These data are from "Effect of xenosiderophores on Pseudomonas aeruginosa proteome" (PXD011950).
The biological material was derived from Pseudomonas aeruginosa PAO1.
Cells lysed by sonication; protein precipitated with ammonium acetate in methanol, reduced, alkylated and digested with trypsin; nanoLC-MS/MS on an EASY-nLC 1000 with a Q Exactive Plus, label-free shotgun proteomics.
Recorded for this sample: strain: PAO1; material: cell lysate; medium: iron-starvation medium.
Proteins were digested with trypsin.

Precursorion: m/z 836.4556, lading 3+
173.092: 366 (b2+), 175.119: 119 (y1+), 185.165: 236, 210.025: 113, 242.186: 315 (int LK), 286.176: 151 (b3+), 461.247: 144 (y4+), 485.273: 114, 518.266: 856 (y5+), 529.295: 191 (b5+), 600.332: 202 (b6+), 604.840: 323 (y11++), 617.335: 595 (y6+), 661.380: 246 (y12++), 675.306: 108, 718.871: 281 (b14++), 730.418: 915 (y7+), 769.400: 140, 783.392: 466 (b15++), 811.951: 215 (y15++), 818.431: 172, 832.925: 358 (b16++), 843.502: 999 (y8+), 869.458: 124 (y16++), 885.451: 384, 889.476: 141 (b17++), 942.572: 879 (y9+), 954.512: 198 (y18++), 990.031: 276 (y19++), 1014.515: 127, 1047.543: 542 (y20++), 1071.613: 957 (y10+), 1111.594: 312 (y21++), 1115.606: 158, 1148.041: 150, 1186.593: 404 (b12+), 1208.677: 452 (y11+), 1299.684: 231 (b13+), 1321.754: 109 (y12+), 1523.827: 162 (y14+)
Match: TALKDAGLDVSDIHEVILVGGQTR [very strong, 99%]
PTMs: none
Elemental formula: C108H183N31O37
Explained intensity: 87%
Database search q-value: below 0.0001
Observed mass: 2506.345 Da